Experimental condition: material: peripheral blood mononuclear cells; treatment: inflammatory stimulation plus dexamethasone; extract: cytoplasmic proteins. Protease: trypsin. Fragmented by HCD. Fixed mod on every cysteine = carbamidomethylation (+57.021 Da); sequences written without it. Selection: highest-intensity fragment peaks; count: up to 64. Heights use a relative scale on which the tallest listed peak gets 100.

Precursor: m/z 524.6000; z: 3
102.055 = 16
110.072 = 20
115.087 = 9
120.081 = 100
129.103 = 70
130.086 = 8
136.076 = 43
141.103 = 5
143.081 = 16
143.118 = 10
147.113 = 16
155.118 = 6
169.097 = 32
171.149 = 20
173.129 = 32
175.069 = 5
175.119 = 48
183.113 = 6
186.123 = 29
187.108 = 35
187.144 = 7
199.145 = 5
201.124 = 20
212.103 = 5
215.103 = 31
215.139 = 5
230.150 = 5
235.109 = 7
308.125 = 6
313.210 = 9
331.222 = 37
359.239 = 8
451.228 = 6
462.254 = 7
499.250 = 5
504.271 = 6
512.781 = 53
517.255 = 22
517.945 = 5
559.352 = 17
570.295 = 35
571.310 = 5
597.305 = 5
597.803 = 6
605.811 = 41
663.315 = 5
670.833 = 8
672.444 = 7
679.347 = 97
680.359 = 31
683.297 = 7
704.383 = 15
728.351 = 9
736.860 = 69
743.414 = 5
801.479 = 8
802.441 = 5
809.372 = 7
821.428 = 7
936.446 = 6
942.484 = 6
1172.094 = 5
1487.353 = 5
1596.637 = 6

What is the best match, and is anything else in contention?
#1 VDFADSVTKYDRR - 0.99

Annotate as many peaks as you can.
120.08 Imm-F; 136.08 Imm-Y; 173.13 VT-CO internal; 175.12 y1; 183.11 VT-H2O internal; 187.11 a2; 201.12 VT internal; 215.10 b2; 230.15 TK internal; 313.21 y2-H2O; 331.22 y2; 504.27 y8-NH3²⁺; 512.78 y8²⁺; 570.30 y9²⁺; 597.31 y10-NH3²⁺; 597.80 y10-NH3²⁺ isotope; 605.81 y10²⁺; 670.83 y11-NH3²⁺; 679.35 y11²⁺; 728.35 y12-NH3²⁺; 736.86 y12²⁺; 821.43 y6-NH3